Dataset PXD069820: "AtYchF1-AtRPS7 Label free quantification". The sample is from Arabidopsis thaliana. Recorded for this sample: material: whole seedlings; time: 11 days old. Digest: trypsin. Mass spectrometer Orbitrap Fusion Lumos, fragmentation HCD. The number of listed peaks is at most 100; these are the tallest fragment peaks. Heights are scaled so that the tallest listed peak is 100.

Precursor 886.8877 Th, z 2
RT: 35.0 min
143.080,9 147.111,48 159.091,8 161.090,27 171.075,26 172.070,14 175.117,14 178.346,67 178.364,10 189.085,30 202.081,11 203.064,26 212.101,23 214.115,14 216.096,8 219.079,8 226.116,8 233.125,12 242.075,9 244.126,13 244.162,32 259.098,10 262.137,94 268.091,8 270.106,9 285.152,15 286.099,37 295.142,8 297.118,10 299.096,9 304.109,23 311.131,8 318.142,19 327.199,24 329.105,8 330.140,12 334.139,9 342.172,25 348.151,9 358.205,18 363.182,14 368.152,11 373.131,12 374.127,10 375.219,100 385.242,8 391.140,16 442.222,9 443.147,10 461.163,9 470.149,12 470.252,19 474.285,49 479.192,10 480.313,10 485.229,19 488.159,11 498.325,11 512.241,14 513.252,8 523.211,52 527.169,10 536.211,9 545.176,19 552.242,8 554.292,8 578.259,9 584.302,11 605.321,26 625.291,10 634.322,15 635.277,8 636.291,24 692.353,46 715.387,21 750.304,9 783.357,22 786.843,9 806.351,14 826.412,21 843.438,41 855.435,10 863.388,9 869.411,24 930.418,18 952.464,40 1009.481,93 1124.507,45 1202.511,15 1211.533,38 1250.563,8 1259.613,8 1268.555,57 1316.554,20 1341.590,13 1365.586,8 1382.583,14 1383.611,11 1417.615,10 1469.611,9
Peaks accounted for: y1 (147.111); y2 (262.137); y3 (375.219); y4 (474.285); y5 (605.321); y6 (692.353); y8 (952.464); y9 (1009.481); y10 (1124.507); y11 (1211.533); y12 (1268.555); y13 (1382.583); y14 (1469.611); b2 (189.085); b3 (304.109); b4 (391.140); y2-18 (244.126); y12-18 (1250.563); y13-17 (1365.586); b2-18 (171.075); b3-18 (286.099); b4-18 (373.131); b5-17 (488.159); b6-17 (545.176); a2 (161.090); internal SNG (259.098); internal DGP (270.106); internal GPY (318.142); internal PYS-18 (330.140); internal PYS (348.151); internal DSNG (374.127); internal PYSM (479.192); internal PYSMV (578.259)
Candidate: TSDSNGSDGPYSMVLDK
Estimated confidence: very strong
Mods: none; Chemical formula: C72H113N19O31S; Monoisotopic mass: 1771.7571 Da; Precursor mass error: +2.1 ppm; Explained intensity: 49%; Backbone bonds with an ion: 14 of 16; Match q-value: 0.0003; Residues whose order the peaks leave open: T1-S2, P10-Y11